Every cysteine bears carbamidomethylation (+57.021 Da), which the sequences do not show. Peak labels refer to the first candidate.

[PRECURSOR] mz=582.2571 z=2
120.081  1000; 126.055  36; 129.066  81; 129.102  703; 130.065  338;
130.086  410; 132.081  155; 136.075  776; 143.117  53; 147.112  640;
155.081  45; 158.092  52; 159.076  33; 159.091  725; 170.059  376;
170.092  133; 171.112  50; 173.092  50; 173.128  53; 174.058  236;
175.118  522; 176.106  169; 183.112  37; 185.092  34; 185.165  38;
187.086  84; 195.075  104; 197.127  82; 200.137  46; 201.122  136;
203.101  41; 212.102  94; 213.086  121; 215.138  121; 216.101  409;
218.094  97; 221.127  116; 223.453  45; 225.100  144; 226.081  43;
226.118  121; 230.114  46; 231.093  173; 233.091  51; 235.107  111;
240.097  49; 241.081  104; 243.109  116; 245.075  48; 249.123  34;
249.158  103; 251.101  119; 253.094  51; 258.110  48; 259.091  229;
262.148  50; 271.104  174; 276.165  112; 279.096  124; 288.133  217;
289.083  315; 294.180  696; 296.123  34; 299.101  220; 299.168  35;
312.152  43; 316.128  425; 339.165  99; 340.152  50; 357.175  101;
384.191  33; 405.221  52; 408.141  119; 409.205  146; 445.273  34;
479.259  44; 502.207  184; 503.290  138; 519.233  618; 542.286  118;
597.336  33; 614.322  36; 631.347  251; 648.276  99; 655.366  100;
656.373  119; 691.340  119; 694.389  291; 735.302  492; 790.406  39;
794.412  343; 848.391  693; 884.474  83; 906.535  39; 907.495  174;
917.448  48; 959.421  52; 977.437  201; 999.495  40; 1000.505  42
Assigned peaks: y1 +R 175.118, y2 +S 262.148, y4 +PC 519.233, y5 +E 648.276, y6 +S 735.302, y7 +I 848.391, y8 +E 977.437, b2 +WE 316.128, y1-NH3 158.092, y4-NH3 502.207, y8-H2O 959.421, a2 288.133, Imm-W 159.091
Sequence: WEISEPCSR
Reliability: 99%
Other possibilities: n/a
Modified residues: only the fixed ones | Theoretical neutral mass: 1162.5077 Da | Error: -6.9 ppm | Bond coverage: 7 of 8 | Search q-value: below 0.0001 | Taxon: Mus musculus

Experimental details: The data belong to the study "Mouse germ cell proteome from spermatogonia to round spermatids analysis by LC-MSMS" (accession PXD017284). Sample origin: Mus musculus. For digestion, trypsin was used. Acquired on Q Exactive HF with HCD.